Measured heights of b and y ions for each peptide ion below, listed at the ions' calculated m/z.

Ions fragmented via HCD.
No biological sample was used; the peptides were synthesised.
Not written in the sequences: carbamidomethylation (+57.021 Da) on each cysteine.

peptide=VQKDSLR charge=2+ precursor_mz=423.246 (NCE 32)
-----
175.119: 230 [y1]
228.134: 160 [b2]
288.203: 50 [y2]
309.682: 50 [y5++]
373.711: 40 [y6++]
375.235: 420 [y3]
490.262: 470 [y4]
618.357: 1000 [y5]
746.416: 180 [y6]
-----

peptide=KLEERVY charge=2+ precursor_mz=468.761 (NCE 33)
-----
182.081: 110 [y1]
242.186: 40 [b2]
281.150: 20 [y2]
328.690: 40 [b5++]
371.229: 10 [b3]
378.224: 20 [b6++]
437.251: 80 [y3]
566.293: 310 [y4]
656.373: 30 [b5]
695.336: 850 [y5]
808.420: 1000 [y6]
-----

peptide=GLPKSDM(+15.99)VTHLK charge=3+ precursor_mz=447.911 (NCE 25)
-----
147.113: 40 [y1]
171.113: 100 [b2]
260.197: 60 [y2]
397.256: 10 [y3]
473.737: 10 [y8++]
498.303: 30 [y4]
537.784: 40 [y9++]
541.769: 30 [b10++]
586.311: 1000 [y10++]
597.372: 20 [y5]
946.466: 50 [y8]
-----

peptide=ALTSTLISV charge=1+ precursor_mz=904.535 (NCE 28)
-----
185.128: 97 [b2]
205.118: 56 [y2]
286.176: 264 [b3]
318.202: 69 [y3]
373.208: 97 [b4]
431.286: 28 [y4]
474.256: 486 [b5]
532.334: 28 [y5]
587.340: 1000 [b6]
619.366: 28 [y6]
700.424: 292 [b7]
787.456: 83 [b8]
-----